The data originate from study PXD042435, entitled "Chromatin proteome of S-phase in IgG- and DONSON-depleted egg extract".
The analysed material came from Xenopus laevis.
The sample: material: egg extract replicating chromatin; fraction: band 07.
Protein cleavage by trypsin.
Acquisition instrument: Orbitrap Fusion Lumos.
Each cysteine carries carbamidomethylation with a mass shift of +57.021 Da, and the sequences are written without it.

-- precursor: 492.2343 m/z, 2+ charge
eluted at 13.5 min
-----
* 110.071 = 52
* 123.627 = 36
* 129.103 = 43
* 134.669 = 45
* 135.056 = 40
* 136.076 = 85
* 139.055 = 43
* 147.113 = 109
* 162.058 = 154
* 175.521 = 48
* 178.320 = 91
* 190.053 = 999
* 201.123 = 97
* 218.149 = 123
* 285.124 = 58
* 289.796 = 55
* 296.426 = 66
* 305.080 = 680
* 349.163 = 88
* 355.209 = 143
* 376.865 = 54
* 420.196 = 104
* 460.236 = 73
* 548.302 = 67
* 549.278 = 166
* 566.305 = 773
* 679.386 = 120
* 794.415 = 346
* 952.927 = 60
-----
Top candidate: [+42.0106]-M[+15.9949]DLPNHAK [0.99]
Modified residues: acetylation on the N-terminus and oxidation on M1
Calculated mass: 982.4542 Da
Bond coverage: 6 of 7
Order taken from the database: P4-N5
Fragment annotation: 110.071 immonium H; 129.103 y1-18; 147.113 y1; 162.058 a1; 190.053 b1; 201.123 y2-17; 218.149 y2; 305.080 b2; 349.163 internal-PNH; 355.209 y3; 420.196 internal-PNHA; 460.236 parent-64^2+; 549.278 y5-17; 566.305 y5; 679.386 y6; 794.415 y7